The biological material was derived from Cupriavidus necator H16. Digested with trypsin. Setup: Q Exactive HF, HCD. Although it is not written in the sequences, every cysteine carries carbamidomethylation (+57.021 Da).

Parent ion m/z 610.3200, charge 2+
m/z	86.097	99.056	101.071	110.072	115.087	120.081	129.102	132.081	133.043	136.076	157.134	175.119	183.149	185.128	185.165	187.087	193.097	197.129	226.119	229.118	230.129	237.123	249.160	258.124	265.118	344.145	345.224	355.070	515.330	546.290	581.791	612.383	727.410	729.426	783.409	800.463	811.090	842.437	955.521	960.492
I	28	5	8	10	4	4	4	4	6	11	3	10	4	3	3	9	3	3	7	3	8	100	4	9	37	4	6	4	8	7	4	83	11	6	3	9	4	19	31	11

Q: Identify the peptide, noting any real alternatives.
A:
* TYLDDPGIGLR, probability 99%

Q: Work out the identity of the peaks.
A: 86.097 Imm-L/I, 136.076 Imm-Y, 175.119 y1, 229.118 LD internal, 237.123 a2, 265.118 b2, 344.145 LDD internal, 345.224 y3, 515.330 y5, 612.383 y6, 727.410 y7, 842.437 y8, 955.521 y9

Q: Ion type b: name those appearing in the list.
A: b2.